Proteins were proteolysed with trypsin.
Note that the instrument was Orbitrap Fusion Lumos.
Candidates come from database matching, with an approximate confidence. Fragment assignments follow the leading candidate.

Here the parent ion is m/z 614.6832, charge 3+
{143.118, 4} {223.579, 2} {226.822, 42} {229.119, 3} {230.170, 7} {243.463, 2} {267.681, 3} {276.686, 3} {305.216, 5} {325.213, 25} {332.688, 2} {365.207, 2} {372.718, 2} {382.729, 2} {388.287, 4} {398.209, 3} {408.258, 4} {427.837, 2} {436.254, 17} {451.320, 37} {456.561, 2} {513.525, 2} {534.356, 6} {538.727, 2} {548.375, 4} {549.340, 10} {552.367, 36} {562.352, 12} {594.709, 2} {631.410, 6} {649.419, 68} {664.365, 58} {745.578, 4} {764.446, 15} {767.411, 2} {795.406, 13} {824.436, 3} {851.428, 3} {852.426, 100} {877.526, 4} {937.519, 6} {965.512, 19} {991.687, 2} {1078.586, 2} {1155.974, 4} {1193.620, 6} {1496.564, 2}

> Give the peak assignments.
229.119 [internal-ID] | 267.681 [y2-H2O²⁺] | 276.686 [y2²⁺] | 305.216 [cleaved tag] | 325.213 [y3²⁺] | 382.729 [y4²⁺] | 408.258 [a1] | 436.254 [b1] | 451.320 [y1] | 534.356 [y2-H2O] | 549.340 [b2] | 552.367 [y2] | 631.410 [y3-H2O] | 649.419 [y3] | 664.365 [b3] | 764.446 [y4] | 767.411 [a4] | 795.406 [b4] | 824.436 [a5] | 852.426 [b5] | 877.526 [y5] | 937.519 [a6] | 965.512 [b6] | 1078.586 [b7] | 1193.620 [b8]

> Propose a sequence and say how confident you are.
[+304.2071]-MIDMGILDPTK[+304.2071] - 99%

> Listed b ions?
b1, b2, b3, b4, b5, b6, b7 and b8.

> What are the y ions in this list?
y1, y2, y3, y4 and y5.